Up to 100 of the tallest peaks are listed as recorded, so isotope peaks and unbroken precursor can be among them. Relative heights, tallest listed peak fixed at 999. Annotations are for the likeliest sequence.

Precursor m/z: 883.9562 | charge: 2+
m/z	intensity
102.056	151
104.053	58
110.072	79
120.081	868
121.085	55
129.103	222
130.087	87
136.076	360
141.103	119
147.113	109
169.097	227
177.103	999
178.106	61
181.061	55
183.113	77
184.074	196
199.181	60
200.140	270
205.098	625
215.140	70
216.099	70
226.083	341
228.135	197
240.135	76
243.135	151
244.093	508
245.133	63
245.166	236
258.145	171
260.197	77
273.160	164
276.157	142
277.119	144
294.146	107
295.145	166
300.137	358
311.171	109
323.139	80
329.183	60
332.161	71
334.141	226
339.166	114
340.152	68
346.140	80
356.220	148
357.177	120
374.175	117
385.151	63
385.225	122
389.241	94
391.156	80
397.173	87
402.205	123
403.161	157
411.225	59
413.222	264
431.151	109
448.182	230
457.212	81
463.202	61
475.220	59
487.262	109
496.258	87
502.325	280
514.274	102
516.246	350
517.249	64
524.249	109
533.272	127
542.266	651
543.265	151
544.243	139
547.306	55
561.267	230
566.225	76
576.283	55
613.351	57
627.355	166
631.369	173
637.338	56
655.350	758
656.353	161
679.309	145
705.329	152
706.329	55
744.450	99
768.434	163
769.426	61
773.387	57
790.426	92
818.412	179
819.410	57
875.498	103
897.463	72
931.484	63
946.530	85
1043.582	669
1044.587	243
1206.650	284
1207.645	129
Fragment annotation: {"147.113": "y(1)", "276.157": "y(2)", "389.241": "y(3)", "502.325": "y(4)", "631.369": "y(5)", "744.450": "y(6)", "875.498": "y(7)", "946.530": "y(8)", "1043.582": "y(9)", "1206.650": "y(10)", "205.098": "b(2)", "334.141": "b(3)", "448.182": "b(4)", "561.267": "b(5)", "129.103": "y(1)-H2O", "130.087": "y(1)-NH3", "258.145": "y(2)-H2O", "613.351": "y(5)-H2O", "544.243": "b(5)-NH3", "177.103": "a(2)", "533.272": "a(5)", "300.137": "internal PAM", "332.161": "internal YPA", "339.166": "internal ENI-H2O", "356.220": "internal LEL", "357.177": "internal ENI", "374.175": "internal MLE", "413.222": "internal PAML", "463.202": "internal YPAM", "487.262": "internal MLEL", "542.266": "internal PAMLE", "655.350": "internal PAMLEL", "102.056": "immonium E", "104.053": "immonium M", "120.081": "immonium F", "136.076": "immonium Y", "121.085": "immonium F iso1", "178.106": "a(2) iso1", "543.265": "internal PAMLE iso1", "656.353": "internal PAMLEL iso1", "1044.587": "y(9) iso1", "1207.645": "y(10) iso1"}
Candidate peptides: {"GFENIYPAMLELIEK": "almost certain, 99%"}
Mods: none | Calculated mass: 1765.8961 Da | Cleavages seen: 13 of 14 | Protein match: ATP-dependent RNA helicase cyt-19, mitochondrial (cyt-19, Q1K8F7) | Species: Neurospora crassa | Neutral mass: 1765.898 Da

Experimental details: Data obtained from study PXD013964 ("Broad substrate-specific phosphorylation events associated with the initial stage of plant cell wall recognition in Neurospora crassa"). Origin (species): Neurospora crassa. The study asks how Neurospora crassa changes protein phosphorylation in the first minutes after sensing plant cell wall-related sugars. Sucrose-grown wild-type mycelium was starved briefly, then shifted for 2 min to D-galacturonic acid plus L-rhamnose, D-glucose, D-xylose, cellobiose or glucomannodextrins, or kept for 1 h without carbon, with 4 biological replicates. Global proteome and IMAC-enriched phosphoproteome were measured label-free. Sample conditions: strain: FGSC 2489; genotype: wild type; medium: Vogel's salts, pre-grown on 2% sucrose; treatment: D-galacturonic acid + L-rhamnose; dose: 1 mM each; time: 2 minute. Protein digestion was performed with trypsin. Analysis was carried out on Q Exactive.